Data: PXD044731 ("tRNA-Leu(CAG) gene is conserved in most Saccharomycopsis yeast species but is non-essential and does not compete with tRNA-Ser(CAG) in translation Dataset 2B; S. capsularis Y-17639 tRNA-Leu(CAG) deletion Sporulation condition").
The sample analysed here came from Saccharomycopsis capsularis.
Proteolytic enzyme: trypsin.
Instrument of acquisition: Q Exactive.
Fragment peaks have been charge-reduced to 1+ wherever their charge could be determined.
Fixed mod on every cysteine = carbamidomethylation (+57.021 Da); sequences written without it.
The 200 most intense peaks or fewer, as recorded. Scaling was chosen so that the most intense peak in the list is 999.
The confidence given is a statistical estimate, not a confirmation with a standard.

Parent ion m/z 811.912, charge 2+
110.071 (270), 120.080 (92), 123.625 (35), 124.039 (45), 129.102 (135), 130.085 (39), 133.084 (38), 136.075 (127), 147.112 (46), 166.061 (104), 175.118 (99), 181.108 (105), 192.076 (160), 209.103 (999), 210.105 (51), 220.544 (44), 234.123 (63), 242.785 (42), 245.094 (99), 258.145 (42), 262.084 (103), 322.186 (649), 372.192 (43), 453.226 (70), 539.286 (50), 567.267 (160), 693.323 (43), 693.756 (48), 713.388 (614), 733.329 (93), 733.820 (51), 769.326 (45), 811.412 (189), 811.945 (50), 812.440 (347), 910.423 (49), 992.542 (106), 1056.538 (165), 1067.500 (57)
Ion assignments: 147.112 (y1 +K), 713.388 (y8), 1056.538 (y11 +PM(ox)V), 209.103 (b2 +AH), 322.186 (b3 +L), 453.226 (b4 +M), 567.267 (b5 +N), 910.423 (b8 +PM(ox)V), 129.102 (y1-H2O), 130.085 (y1-NH3), 992.542 (y11-CH4SO), 181.108 (a2), 245.094 (int. PM(ox)), 110.071 (H immonium), 210.105 (b2 13C)
Proposed peptide: AHLMNPM(ox)VPGLGQGGK
Posterior probability: 0.90
Mods: oxidation on M7 | Formula: C69H115N21O20S2 | Calculated monoisotopic mass: 1621.8069 Da | Backbone bonds with an ion: 6 of 15 | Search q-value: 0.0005 | Protein: Tyrosine--tRNA ligase (DASC09_039750, A0AAV5QQU1) | Residues: 206-221 | Precursor neutral mass: 1621.809 Da